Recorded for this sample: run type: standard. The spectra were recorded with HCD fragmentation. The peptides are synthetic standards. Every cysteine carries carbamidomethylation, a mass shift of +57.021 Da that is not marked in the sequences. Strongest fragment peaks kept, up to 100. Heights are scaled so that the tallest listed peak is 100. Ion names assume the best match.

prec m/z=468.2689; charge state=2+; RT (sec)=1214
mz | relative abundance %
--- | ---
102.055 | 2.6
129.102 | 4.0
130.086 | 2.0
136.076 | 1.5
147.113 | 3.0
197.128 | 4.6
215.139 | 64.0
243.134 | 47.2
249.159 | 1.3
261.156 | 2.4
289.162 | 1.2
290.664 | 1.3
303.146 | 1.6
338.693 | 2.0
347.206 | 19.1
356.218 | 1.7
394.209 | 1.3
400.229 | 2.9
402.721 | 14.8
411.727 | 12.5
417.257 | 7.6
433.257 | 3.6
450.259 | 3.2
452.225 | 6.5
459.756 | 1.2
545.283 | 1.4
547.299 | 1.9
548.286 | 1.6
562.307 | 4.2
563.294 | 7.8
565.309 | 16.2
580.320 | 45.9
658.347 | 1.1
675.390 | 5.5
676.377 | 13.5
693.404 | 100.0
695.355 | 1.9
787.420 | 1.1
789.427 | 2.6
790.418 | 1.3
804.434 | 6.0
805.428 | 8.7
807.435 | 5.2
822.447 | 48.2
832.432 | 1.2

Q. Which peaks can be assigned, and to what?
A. 147.11 [y1 +K] | 261.16 [y2 +N] | 417.26 [y3 +R] | 580.32 [y4 +Y] | 290.66 [y4++] | 693.40 [y5 +I] | 347.21 [y5++] | 822.45 [y6 +E] | 411.73 [y6++] | 243.13 [b2 +LE] | 356.22 [b3 +I] | 789.43 [b6 +YRN] | 129.10 [y1-H2O] | 130.09 [y1-NH3] | 400.23 [y3-NH3] | 562.31 [y4-H2O] | 563.29 [y4-NH3] | 676.38 [y5-NH3] | 338.69 [y5-NH3++] | 804.43 [y6-H2O] | 805.43 [y6-NH3] | 402.72 [y6-H2O++] | 215.14 [a2] | 459.76 [precursor-NH3++] | 433.26 [int IYR] | 547.30 [int IYRN] | 102.06 [E immonium] | 136.08 [Y immonium]

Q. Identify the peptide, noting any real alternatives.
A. LEIYRNK
Match probability: 0.99
Could also be: none

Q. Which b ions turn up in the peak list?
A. b2, b3 and b6.

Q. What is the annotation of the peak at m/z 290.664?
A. The peak at m/z 290.664 belongs to y4++, i.e. the last 4 residues (YRNK), charge 2+.

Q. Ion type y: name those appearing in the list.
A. y1, y2, y3, y4, y5 and y6.